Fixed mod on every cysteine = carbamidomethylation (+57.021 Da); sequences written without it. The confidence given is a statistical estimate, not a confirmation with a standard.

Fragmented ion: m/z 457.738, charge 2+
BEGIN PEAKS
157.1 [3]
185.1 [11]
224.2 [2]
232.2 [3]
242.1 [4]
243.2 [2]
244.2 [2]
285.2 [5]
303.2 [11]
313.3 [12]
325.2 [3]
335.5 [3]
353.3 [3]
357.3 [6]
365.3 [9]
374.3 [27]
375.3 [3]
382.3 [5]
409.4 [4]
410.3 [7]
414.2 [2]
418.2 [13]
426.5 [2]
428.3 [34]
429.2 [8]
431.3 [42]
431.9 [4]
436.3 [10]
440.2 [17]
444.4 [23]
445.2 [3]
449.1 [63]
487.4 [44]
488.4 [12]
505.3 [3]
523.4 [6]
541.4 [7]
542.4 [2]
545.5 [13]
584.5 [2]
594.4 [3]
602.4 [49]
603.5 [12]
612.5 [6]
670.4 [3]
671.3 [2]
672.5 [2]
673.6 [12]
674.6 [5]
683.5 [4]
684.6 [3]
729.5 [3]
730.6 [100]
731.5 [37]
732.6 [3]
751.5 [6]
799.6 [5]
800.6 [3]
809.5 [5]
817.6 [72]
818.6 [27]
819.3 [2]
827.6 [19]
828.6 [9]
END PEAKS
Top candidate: PSGADLAAGR (0.99)
Explained intensity: 71%
Bonds covered: 8 of 9
Matched peaks:
BEGIN PEAKS
157.1 [3] <unassigned>
185.1 [11] <b2>
224.2 [2] <b3-H2O>
232.2 [3] <y2>
242.1 [4] <b3>
243.2 [2] <unassigned>
244.2 [2] <unassigned>
285.2 [5] <unassigned>
303.2 [11] <y3>
313.3 [12] <b4>
325.2 [3] <unassigned>
335.5 [3] <unassigned>
353.3 [3] <unassigned>
357.3 [6] <unassigned>
365.3 [9] <unassigned>
374.3 [27] <y4>
375.3 [3] <y4 13C>
382.3 [5] <unassigned>
409.4 [4] <y9++>
410.3 [7] <b5-H2O>
414.2 [2] <unassigned>
418.2 [13] <unassigned>
426.5 [2] <unassigned>
428.3 [34] <b5>
429.2 [8] <b5 13C>
431.3 [42] <unassigned>
431.9 [4] <unassigned>
436.3 [10] <unassigned>
440.2 [17] <unassigned>
444.4 [23] <unassigned>
445.2 [3] <unassigned>
449.1 [63] <precursor-H2O++>
487.4 [44] <y5>
488.4 [12] <y5 13C>
505.3 [3] <unassigned>
523.4 [6] <b6-H2O>
541.4 [7] <b6>
542.4 [2] <b6 13C>
545.5 [13] <unassigned>
584.5 [2] <unassigned>
594.4 [3] <b7-H2O>
602.4 [49] <y6>
603.5 [12] <y6 13C>
612.5 [6] <b7>
670.4 [3] <unassigned>
671.3 [2] <unassigned>
672.5 [2] <unassigned>
673.6 [12] <y7>
674.6 [5] <y7 13C>
683.5 [4] <b8>
684.6 [3] <unassigned>
729.5 [3] <unassigned>
730.6 [100] <y8>
731.5 [37] <y8 13C>
732.6 [3] <unassigned>
751.5 [6] <unassigned>
799.6 [5] <unassigned>
800.6 [3] <unassigned>
809.5 [5] <unassigned>
817.6 [72] <y9>
818.6 [27] <y9 13C>
819.3 [2] <unassigned>
827.6 [19] <unassigned>
828.6 [9] <unassigned>
END PEAKS

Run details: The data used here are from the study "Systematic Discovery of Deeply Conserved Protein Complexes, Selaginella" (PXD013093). Species of origin: Selaginella moellendorffii. Experimental condition: run type: fraction series; material: green tissue; extract: native protein extract, size exclusion chromatography; fraction: SEC fraction 33. Proteins were digested with trypsin. Which instrument? Orbitrap Fusion Lumos. Fragments were measured at unit resolution, so match them within 0.5 m/z.